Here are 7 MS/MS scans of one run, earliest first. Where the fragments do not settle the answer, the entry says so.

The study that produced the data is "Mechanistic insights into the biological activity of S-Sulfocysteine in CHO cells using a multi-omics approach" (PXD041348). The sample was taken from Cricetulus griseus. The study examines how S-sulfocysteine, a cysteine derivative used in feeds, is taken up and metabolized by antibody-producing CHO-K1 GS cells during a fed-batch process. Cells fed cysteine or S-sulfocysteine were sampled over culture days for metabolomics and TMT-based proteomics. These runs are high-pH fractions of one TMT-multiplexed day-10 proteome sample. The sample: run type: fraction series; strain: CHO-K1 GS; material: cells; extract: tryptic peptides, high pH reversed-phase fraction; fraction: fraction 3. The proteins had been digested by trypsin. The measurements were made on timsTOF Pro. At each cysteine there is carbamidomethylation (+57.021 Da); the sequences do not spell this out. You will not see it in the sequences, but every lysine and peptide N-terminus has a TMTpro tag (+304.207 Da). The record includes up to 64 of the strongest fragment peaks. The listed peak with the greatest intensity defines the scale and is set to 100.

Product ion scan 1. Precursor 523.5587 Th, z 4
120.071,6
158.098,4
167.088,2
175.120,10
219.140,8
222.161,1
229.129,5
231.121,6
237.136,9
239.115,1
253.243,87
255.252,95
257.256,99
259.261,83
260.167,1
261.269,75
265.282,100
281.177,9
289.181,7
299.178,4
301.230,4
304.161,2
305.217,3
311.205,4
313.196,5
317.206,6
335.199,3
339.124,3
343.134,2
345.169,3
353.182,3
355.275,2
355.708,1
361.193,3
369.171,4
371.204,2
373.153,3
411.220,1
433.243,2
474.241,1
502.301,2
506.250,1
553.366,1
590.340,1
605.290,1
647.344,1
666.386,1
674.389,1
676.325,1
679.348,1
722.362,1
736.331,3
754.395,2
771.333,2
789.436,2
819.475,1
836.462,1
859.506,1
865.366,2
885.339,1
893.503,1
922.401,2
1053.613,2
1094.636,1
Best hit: KKGEMTAEER
Estimated probability: 0.90
Chemical formula: C71[13C]21H158N18[15N]6O27S
Residues whose order the peaks leave open: K1-K2, T6-E8
Peak assignments: 175.120 y1, 304.161 y2, 605.290 y5, 736.331 y6, 865.366 y7, 922.401 y8, 305.217 whole tag

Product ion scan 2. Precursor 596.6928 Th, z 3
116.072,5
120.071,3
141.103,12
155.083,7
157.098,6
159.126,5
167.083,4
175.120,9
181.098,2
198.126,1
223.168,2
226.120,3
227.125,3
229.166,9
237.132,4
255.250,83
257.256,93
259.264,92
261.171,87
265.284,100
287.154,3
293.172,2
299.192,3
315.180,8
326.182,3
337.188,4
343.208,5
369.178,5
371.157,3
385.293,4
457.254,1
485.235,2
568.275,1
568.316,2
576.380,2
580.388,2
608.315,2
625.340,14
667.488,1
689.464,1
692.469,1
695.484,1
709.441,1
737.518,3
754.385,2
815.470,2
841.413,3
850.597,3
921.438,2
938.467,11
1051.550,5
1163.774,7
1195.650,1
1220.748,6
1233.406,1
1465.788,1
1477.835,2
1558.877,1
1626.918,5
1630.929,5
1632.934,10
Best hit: KLPSEGPQPAR
Estimated probability: 0.90
Chemical formula: C67[13C]14H136N18[15N]4O22
Residues whose order the peaks leave open: P7-Q8, P9-A10
Peak assignments: 175.120 y1, 343.208 y3, 568.316 y5, 625.340 y6, 754.385 y7, 841.413 y8, 938.467 y9, 1051.550 y10, 737.518 b1, 850.597 b2, 1220.748 b6, 326.182 y3-NH3, 608.315 y6-NH3, 369.178 y7-NH3 2+, 921.438 y9-NH3

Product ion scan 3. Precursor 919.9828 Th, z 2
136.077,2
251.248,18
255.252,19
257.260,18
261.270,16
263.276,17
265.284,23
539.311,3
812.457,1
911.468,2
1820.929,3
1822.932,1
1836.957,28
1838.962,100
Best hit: AYPNNYETMK
Estimated probability: 0.60
Peak assignments: 812.457 y4, 539.311 b2, 911.468 p-NH3 2+, 1838.962 p, 136.077 imm Y

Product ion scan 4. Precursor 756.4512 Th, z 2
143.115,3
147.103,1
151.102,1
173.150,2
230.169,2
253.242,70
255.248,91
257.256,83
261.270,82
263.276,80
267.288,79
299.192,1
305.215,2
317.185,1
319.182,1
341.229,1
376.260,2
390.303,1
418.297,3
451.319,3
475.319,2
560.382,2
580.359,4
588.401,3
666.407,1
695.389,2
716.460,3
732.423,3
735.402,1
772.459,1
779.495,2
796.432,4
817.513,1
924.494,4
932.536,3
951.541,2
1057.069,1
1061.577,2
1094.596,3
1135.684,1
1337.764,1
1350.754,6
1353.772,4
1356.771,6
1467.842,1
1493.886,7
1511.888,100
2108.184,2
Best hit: LGIQTDEK
Estimated probability: 0.90
Chemical formula: C54[13C]14H116N12[15N]4O21
Residues whose order the peaks leave open: none
Peak assignments: 451.319 y1, 580.359 y2, 695.389 y3, 796.432 y4, 924.494 y5, 1094.596 y7, 418.297 b1, 475.319 b2, 588.401 b3, 716.460 b4, 817.513 b5, 932.536 b6, 1061.577 b7, 390.303 a1, 1511.888 p, 305.215 whole tag
Likely co-fragmented peptide: AAIGDINTK/2 at m/z 755.95, with 666.407 y3, 732.423 b5, 779.495 y4, 951.541 y6

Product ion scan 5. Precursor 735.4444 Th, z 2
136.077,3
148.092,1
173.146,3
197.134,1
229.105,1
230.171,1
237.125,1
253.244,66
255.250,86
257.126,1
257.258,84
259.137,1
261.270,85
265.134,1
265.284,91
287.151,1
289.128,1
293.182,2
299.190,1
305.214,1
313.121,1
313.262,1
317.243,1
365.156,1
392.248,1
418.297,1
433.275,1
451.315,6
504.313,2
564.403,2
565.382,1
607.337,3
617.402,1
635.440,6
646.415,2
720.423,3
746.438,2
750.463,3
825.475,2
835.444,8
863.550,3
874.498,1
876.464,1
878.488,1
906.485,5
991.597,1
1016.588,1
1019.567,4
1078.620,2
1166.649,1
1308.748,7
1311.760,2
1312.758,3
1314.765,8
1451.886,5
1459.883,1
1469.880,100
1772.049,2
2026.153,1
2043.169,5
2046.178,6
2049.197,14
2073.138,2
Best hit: SSQLDALK
Estimated probability: 0.90
Chemical formula: C52[13C]14H114N12[15N]4O20
Residues whose order the peaks leave open: none
Peak assignments: 451.315 y1, 564.403 y2, 635.440 y3, 750.463 y4, 863.550 y5, 991.597 y6, 392.248 b1, 607.337 b3, 720.423 b4, 835.444 b5, 906.485 b6, 1019.567 b7, 878.488 a6, 1469.880 p, 305.214 whole tag

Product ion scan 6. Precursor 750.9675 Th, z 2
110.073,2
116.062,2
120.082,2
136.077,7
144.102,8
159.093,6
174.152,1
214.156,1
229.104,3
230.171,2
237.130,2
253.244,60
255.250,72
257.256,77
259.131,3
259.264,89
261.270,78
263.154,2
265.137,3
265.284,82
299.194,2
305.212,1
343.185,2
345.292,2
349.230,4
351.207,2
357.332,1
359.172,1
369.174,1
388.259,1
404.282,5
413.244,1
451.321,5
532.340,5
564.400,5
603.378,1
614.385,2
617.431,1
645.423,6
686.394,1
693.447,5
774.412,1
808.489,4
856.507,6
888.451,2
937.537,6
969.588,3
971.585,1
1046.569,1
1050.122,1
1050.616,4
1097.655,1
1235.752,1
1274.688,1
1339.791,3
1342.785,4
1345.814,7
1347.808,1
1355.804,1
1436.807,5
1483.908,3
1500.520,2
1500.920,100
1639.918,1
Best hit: VQLYELK
Estimated probability: 0.90
Chemical formula: C58[13C]14H119N11[15N]4O18
Residues whose order the peaks leave open: none
Peak assignments: 451.321 y1, 564.400 y2, 693.447 y3, 856.507 y4, 969.588 y5, 1097.655 y6, 404.282 b1, 532.340 b2, 645.423 b3, 808.489 b4, 937.537 b5, 1050.616 b6, 617.431 a3, 1500.920 p, 136.077 imm Y, 305.212 whole tag

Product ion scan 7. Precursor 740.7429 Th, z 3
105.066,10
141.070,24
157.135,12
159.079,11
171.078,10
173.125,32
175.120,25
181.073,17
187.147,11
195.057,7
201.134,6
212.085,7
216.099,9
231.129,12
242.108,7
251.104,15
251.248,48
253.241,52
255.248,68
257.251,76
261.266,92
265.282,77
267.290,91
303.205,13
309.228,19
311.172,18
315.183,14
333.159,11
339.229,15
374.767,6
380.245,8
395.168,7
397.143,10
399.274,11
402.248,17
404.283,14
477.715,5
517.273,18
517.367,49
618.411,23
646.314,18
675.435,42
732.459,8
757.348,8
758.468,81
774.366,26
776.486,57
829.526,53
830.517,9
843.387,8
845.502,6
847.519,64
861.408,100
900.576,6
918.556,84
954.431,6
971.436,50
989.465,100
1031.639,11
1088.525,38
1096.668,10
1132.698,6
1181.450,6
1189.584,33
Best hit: VLTGTAALTVQSQEDNLR
Estimated probability: 0.99
Chemical formula: C88[13C]7H163N25[15N]2O33
Residues whose order the peaks leave open: N16-L17
Peak assignments: 175.120 y1, 402.248 y3, 517.273 y4, 646.314 y5, 774.366 y6, 861.408 y7, 989.465 y8, 1088.525 y9, 1189.584 y10, 404.283 b1, 517.367 b2, 618.411 b3, 675.435 b4, 776.486 b5, 847.519 b6, 918.556 b7, 1031.639 b8, 1132.698 b9, 757.348 y6-NH3, 843.387 y7-H2O, 758.468 b5-H2O, 216.099 internal QS